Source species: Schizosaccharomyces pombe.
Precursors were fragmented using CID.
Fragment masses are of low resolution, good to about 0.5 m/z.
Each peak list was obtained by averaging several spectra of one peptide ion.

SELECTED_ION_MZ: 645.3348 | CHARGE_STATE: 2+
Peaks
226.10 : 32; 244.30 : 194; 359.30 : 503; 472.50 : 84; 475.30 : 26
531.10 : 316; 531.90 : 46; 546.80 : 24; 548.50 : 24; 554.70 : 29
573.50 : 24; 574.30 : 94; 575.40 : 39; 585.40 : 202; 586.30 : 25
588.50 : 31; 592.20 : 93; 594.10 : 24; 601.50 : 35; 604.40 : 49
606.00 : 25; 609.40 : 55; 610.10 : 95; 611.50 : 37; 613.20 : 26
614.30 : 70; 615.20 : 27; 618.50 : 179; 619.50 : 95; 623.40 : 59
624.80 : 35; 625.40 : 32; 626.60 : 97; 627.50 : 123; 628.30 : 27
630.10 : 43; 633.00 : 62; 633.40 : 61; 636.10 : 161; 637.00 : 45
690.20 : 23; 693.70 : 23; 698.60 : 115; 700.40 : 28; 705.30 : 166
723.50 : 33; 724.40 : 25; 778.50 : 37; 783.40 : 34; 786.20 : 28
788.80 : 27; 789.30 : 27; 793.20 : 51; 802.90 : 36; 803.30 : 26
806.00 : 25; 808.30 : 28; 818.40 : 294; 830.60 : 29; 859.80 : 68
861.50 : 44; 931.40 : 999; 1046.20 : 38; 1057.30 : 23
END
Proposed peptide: Q(-17.03)TESYLLLDPK
Confidence: 99%
Close rivals: none
Modified residues: cyclisation to pyroglutamate on Q1; Monoisotopic mass: 1288.6551 Da; Matched intensity: 56%; Backbone bonds with an ion: 6 of 10; Source protein: Protein sly1 (sly1, O74534); Order taken from the database: Q1-S4, P10-K11
Fragment annotation: y2-H2O 226.10; y2 244.30; y3 359.30; y4 472.50; b5-H2O 574.30; b5-H2O isotope 575.40; y5 585.40; y5 isotope 586.30; b5 592.20; precursor-H2O++ 636.10; y6 698.60; b6 705.30; b7 818.40; y7 861.50; b8 931.40